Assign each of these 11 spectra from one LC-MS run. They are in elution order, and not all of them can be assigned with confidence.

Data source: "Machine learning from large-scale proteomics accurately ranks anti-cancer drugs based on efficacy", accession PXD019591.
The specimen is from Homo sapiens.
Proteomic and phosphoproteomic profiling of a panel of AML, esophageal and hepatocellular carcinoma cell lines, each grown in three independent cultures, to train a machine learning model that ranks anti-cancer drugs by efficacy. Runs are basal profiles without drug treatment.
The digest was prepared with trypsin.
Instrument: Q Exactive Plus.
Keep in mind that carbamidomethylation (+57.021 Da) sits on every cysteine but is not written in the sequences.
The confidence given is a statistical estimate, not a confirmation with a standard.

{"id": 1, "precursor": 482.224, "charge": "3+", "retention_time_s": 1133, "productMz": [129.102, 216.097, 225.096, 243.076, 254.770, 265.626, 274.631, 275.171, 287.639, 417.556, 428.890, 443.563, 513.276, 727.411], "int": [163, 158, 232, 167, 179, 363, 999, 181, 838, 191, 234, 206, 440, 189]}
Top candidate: HSAGTS[Phospho]PTITHQK - likely, 75% or HSAGT[Phospho]SPTITHQK - long shot, 10%
Precursor neutral mass: 1443.650 Da
Marked peaks for the first candidate:
ion	m/z
y2	275.171
y4	513.276
y6	727.411
b2	225.096
y1-H2O	129.102
SAG internal	216.097

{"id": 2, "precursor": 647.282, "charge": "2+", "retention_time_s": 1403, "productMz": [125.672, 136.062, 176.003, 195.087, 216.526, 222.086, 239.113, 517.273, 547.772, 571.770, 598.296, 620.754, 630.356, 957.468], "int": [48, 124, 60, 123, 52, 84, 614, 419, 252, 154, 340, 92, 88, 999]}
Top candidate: THGS[Phospho]NSLPSSAR - toss-up, 60% or THGSNS[Phospho]LPSSAR - long shot, 25%
Precursor neutral mass: 1292.549 Da
Marked peaks for the first candidate:
ion	m/z
y5	517.273
y6	630.356
b2	239.113
y10-H3PO4	957.468
y11-H3PO4++	547.772
precursor-H3PO4++	598.296
HG internal	195.087

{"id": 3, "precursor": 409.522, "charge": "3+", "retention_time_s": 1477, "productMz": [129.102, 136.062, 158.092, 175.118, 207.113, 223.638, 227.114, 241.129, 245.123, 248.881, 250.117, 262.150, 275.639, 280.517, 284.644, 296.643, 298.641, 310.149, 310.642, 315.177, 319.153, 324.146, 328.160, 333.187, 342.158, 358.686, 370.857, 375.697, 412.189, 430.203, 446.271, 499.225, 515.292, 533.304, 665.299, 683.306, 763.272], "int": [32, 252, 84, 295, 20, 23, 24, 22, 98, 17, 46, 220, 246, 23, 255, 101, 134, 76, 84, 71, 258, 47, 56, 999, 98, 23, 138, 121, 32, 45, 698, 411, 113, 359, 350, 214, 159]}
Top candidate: SGRES[Phospho]PSLASR - near certain, 98%
Backbone bonds with an ion: 6 of 10; Precursor neutral mass: 1225.544 Da
Marked peaks:
ion	m/z
y1	175.118
y2	262.150
y3	333.187
y4	446.271
y4++	223.638
y5	533.304
b4	430.203
y1-NH3	158.092
y2-NH3	245.123
y3-H2O	315.177
y5-H2O	515.292
b4-H2O	412.189
b5-H3PO4	499.225
b5-H3PO4++	250.117
b6-H3PO4++	298.641
b7-H3PO4	683.306
b7-H2O	763.272
b7-H3PO4++	342.158

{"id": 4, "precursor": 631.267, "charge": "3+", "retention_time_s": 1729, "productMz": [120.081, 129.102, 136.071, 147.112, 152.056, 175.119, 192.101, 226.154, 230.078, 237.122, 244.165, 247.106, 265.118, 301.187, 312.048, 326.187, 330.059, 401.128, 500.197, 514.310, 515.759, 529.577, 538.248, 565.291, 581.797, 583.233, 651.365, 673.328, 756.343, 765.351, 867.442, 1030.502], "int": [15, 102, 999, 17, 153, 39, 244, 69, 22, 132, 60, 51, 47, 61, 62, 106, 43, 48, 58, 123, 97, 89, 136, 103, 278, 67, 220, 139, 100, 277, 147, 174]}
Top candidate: YTS[Phospho]DSEVYTDHGRPGK - very likely, 95%
Backbone bonds with an ion: 9 of 15; Precursor neutral mass: 1890.779 Da
Marked peaks:
ion	m/z
y1	147.112
y3	301.187
y5	514.310
y6	651.365
y6++	326.187
y8	867.442
y9	1030.502
y9++	515.759
y10++	565.291
y12++	673.328
b2	265.118
y1-H2O	129.102
y14-H3PO4++	765.351
b2-H2O	247.106
a2	237.122

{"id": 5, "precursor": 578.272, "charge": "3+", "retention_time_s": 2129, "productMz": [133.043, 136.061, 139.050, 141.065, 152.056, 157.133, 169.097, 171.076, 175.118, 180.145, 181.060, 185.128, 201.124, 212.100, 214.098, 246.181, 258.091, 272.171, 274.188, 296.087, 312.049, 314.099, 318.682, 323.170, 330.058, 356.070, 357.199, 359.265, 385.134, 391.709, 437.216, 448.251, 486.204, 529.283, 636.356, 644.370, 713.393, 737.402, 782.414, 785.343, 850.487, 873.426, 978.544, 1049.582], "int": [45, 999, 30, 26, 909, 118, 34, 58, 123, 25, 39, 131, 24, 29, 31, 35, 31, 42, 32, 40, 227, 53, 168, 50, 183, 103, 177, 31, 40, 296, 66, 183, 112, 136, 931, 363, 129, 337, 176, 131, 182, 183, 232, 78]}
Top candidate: AS[Phospho]TDAGTAGALTPQHVR - likely, 70% or AST[Phospho]DAGTAGALTPQHVR - long shot, 20%
Precursor neutral mass: 1731.794 Da
Marked peaks for the first candidate:
ion	m/z
y1	175.118
y2	274.188
y5	636.356
y5++	318.682
y6	737.402
y7	850.487
y9	978.544
y10	1049.582
b2-H3PO4	141.065
b10-H3PO4	785.343

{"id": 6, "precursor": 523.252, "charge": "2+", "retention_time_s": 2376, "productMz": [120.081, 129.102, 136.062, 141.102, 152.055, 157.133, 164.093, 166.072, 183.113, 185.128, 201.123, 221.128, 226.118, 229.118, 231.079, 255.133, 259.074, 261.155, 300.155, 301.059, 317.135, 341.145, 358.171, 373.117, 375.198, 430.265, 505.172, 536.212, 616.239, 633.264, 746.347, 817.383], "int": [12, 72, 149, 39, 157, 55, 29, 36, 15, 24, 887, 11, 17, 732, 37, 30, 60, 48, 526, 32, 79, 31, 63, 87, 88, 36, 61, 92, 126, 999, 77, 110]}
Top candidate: EVALDY[Phospho]KK - long shot, 25%
Precursor neutral mass: 1044.489 Da
Marked peaks:
ion	m/z
y4	633.264
y4++	317.135
y5	746.347
y6	817.383
b2	229.118
b3	300.155
y1-H2O	129.102
y4-NH3	616.239
a2	201.123
AL-CO internal	157.133
AL internal	185.128

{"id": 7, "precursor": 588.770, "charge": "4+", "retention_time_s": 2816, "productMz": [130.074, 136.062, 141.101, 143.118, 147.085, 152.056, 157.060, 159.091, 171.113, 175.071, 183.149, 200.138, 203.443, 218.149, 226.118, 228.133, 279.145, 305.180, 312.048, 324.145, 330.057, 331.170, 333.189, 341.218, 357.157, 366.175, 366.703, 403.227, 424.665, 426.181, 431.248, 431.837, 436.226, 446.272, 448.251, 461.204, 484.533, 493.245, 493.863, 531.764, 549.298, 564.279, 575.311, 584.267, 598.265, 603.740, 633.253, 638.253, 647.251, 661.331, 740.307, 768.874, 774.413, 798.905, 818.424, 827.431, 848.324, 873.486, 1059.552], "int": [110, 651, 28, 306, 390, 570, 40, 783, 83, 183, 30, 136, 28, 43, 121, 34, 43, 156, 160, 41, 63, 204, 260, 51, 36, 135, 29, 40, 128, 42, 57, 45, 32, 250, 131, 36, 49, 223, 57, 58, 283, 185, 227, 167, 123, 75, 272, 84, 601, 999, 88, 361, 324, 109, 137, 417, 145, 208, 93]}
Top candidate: SSESHHGGS[Phospho]PIHWVLPAGMSAK - likely, 70% or SSES[Phospho]HHGGSPIHWVLPAGMSAK - long shot, 15% or S[Phospho]SESHHGGSPIHWVLPAGMSAK - long shot, 10%
Precursor neutral mass: 2351.051 Da
Marked peaks for the first candidate:
ion	m/z
y2	218.149
y3	305.180
y4	436.226
y5	493.245
y6	564.279
y7	661.331
y7++	331.170
y8	774.413
y9	873.486
y10	1059.552
b2	175.071
b12++	647.251
b12+++	431.837
b13+++	493.863
y2-H2O	200.138
b2-H2O	157.060
b9-H3PO4	848.324
b9-H3PO4++	424.665
b12-H3PO4++	598.265
b12-H2O++	638.253
precursor-H2O++++	584.267
PAG internal	226.118
HW internal	324.145
PAGM internal	357.157
immonium W	159.091

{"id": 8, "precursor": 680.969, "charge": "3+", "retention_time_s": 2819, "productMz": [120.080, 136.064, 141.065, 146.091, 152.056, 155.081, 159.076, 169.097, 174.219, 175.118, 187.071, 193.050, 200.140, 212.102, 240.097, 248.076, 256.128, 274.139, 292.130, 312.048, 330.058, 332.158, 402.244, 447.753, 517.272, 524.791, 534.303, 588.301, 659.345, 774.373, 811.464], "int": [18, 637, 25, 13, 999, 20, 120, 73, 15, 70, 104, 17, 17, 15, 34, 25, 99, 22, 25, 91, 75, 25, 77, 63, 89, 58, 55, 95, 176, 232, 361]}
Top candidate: GESDPAYQQYQDAAN[Deamidated]NLR - very likely, 85%
Backbone bonds with an ion: 6 of 17; Precursor neutral mass: 2039.885 Da
Marked peaks:
ion	m/z
y1	175.118
y3	402.244
y4	517.272
y6	659.345
y7	774.373
b2	187.071
a2	159.076
PAY internal	332.158

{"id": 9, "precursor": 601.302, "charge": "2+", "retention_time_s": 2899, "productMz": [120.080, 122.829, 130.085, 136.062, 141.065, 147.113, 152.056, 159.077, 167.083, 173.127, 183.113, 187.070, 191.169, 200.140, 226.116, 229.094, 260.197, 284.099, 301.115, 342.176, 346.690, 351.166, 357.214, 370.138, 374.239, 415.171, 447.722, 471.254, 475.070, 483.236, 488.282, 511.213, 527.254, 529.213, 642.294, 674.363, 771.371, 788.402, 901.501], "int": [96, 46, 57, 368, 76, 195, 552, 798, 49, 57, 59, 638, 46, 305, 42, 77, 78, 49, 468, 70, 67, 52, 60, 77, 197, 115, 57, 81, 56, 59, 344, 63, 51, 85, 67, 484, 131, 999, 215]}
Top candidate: DANINWNNLK - near certain, 99%
Backbone bonds with an ion: 8 of 9; Precursor neutral mass: 1200.589 Da
Marked peaks:
ion	m/z
y1	147.113
y2	260.197
y3	374.239
y4	488.282
y5	674.363
y6	788.402
y7	901.501
b2	187.070
b3	301.115
y1-NH3	130.085
y3-NH3	357.214
y4-NH3	471.254
y6-NH3	771.371
b5-NH3	511.213
a2	159.077
NN internal	229.094
NIN internal	342.176
NWN internal	415.171
NWNN internal	529.213

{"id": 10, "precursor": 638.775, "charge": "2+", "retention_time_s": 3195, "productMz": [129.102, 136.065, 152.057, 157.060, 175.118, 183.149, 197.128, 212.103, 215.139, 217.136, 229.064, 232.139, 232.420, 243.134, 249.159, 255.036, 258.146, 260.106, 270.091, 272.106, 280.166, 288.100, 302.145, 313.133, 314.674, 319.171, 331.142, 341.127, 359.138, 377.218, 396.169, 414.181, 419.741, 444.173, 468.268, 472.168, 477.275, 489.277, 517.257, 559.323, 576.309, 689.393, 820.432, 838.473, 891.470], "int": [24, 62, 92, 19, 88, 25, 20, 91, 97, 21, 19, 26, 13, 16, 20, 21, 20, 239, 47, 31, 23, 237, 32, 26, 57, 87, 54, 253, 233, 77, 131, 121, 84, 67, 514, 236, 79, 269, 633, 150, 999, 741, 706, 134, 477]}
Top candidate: SS[Phospho]MAMISGLSGR - toss-up, 55% or S[Phospho]SMAMISGLSGR - toss-up, 45%
Precursor neutral mass: 1275.535 Da
Marked peaks for the first candidate:
ion	m/z
y1	175.118
y2	232.139
y3	319.171
y5	489.277
y6	576.309
y7	689.393
y8	820.432
y9	891.470
b2	255.036
y3-NH3	302.145
b2-H3PO4	157.060
b3-H3PO4	288.100
b4-H3PO4	359.138
ISG internal	258.146

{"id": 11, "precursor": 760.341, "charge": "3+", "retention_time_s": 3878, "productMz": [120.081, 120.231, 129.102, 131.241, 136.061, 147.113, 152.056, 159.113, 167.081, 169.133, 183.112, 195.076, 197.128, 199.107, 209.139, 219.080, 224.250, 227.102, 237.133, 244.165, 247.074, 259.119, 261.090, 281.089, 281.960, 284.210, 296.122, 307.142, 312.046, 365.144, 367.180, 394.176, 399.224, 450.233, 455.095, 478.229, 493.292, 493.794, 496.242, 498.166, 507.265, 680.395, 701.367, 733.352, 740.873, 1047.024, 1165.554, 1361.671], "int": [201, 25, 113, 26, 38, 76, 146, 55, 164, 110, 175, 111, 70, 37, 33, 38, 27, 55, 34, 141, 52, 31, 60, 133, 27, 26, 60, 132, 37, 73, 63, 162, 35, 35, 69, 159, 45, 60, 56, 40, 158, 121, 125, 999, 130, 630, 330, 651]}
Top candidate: no peptide assigned
Precursor neutral mass: 2278.001 Da